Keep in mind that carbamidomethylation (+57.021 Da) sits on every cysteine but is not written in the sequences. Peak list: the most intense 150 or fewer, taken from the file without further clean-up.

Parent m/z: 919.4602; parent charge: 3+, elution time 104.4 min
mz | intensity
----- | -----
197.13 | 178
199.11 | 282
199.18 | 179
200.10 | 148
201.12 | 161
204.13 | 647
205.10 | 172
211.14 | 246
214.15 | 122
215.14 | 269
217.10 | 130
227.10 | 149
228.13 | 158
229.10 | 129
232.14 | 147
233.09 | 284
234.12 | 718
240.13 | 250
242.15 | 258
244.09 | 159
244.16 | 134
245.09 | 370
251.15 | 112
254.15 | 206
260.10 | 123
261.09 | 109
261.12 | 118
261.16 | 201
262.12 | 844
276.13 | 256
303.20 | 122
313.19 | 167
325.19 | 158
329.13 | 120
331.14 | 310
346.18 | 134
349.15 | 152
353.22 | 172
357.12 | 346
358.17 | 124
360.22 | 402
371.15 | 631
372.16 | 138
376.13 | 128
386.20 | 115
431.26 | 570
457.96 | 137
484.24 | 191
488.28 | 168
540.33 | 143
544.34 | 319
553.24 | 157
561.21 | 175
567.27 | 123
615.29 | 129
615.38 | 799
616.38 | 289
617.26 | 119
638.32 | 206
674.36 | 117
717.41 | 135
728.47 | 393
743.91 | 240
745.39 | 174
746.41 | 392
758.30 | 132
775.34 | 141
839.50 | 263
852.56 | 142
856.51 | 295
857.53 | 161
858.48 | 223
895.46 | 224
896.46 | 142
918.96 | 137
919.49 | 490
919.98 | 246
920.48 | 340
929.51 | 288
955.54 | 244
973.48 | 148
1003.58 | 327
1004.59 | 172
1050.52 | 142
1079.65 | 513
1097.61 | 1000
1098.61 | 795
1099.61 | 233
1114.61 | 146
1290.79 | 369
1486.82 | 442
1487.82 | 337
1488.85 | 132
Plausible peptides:
* NFSFGPMM(ox)QITPTGDLFQIALAGVGK (tentative)
* NFSFGPM(ox)MQITPTGDLFQIALAGVGK (tentative)
Localization is not certain.
Protein match: Outer membrane protein beta-barrel domain-containing protein (NITMOv2_0393, A0A0K2G7H8) | Protein positions: 63-88 | Neutral mass: 2755.359 Da
Peak assignments, assuming the first: 204.13 is y2, 303.20 is y3, 360.22 is y4, 431.26 is y5, 544.34 is y6, 615.38 is y7, 728.47 is y8, 856.51 is y9, 1003.58 is y10, 1486.82 is y15, 743.91 is y15 2+, 262.12 is b2, 349.15 is b3, 553.24 is b5, 839.50 is y9-NH3, 245.09 is b2-NH3, 331.14 is b3-H2O, 234.12 is a2, 228.13 is internal AGV, 242.15 is internal LAG, 313.19 is internal QIA, 371.15 is internal PTGD, 376.13 is internal PMM(ox), 484.24 is internal PTGDL, 372.16 is internal PTGD 13C, 616.38 is y7 13C, 1004.59 is y10 13C, 1487.82 is y15 13C

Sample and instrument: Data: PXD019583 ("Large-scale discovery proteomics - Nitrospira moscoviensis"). The biological source of the sample is Nitrospira moscoviensis. Recorded for this sample: run type: fraction series; strain: M-1; genome: NZ_CP011801.1; material: cells; medium: NOB mineral salts medium with nitrite; setting: membrane bioreactor, steady state; extract: soluble protein fraction, high pH reversed-phase fractionated; fraction: high pH fraction 8. The proteins had been digested by trypsin. The experiment used Q Exactive as its mass spectrometer.